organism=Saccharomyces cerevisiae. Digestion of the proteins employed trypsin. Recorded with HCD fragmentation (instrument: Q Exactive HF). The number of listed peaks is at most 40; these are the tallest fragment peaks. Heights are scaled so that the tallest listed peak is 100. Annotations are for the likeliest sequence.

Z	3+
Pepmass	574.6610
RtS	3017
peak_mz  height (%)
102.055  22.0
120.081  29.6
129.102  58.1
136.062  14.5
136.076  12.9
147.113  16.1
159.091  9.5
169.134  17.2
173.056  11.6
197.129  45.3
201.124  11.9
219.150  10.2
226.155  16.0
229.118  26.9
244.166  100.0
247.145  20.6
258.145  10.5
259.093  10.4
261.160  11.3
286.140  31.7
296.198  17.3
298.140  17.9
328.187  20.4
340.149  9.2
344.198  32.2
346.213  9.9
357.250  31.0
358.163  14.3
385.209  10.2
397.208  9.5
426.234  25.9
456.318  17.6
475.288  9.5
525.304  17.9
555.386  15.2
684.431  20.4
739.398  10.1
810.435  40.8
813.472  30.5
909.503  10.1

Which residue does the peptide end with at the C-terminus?
K = lysine.

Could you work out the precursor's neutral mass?
1720.961 Da, from (m/z − 1.00728) × 3.

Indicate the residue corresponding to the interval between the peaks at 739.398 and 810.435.
The separation is 71.037, consistent with alanine (A) at residue mass 71.037.

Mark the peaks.
- y1 +K, 147.11
- y2 +P, 244.17
- y3 +L, 357.25
- y4 +V, 456.32
- y5 +V, 555.39
- y6 +E, 684.43
- y7 +E, 813.47
- b2 +DG, 173.06
- b3 +L, 286.14
- b4 +V, 385.21
- b7 +KPE, 739.40
- b8 +A, 810.44
- b9 +V, 909.50
- y1-18, 129.10
- y2-18, 226.16
- b8-17^2, 397.21
- a3, 258.15
- int. VE-28, 201.12
- int. VE, 229.12
- int. EE, 259.09
- int. PEA, 298.14
- int. EVV, 328.19
- int. VEE-18, 340.15
- int. VEE, 358.16
- int. KPEA, 426.23
- imm. E, 102.06

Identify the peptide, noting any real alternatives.
DGLVKPEAVEEVVLPK, probability 0.99

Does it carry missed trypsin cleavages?
There are none.

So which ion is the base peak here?
Ion y2 is the peak at m/z 244.166: the last 2 residues (PK), charge 1+.

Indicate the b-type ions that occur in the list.
b2, b3, b4, b7, b8 and b9.

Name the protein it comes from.
Eukaryotic translation initiation factor 4B (TIF3, P34167), residues 123 to 138.